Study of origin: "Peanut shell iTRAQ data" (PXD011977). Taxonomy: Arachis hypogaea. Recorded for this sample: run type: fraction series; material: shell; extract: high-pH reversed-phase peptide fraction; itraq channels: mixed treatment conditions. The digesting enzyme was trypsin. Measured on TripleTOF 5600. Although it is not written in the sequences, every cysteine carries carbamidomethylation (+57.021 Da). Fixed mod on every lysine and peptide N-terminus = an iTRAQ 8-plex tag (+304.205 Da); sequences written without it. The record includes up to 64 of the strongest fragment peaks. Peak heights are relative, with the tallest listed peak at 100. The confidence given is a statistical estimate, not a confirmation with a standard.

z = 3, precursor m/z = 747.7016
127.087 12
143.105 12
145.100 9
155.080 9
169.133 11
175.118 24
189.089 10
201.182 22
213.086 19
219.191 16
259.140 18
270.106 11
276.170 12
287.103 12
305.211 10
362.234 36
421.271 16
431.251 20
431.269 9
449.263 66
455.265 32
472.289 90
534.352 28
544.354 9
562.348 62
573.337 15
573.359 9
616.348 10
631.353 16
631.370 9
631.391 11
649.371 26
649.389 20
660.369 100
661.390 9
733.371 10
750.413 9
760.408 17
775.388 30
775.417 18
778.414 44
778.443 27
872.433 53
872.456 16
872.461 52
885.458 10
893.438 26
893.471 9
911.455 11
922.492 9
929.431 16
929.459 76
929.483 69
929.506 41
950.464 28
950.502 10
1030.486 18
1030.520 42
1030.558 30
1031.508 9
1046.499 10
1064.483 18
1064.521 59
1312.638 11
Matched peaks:
- y1, 175.12
- y2, 276.17
- y4, 472.29
- y5, 573.34
- y6, 660.37
- y7, 775.39
- y8, 872.46
- y9, 929.46
- y10, 1030.52
- b1, 362.23
- b2, 449.26
- b3, 562.35
- b4, 649.39
- b5, 778.41
- b6, 893.44
- b7, 950.46
- b8, 1064.52
- b10, 1312.64
- y2-NH3, 259.14
- y4-NH3, 455.27
- y9-H2O, 911.46
- b2-H2O, 431.25
- b4-H2O, 631.37
- b5-H2O, 760.41
- b8-H2O, 1046.50
- a2, 421.27
- a3, 534.35
- int. GP-CO, 127.09
- int. GP, 155.08
- int. ST, 189.09
- int. PD, 213.09
- int. GPD, 270.11
- cleaved tag, 305.21
Proposed sequence: GSISEN[Deamidated]GNFTGPDSTPVTR
Certainty: 98%
Modified residues: deamidation on N6
Chemical formula: C87[13C]7H149N26[15N]O36
Cleavages seen: 17 of 18
Protein: MSP domain-containing protein (Ahy_A05g024560, A0A444Z8T6)
Protein positions: 147-165
Organism: Arachis hypogaea
Residues whose order the peaks leave open: P16-V17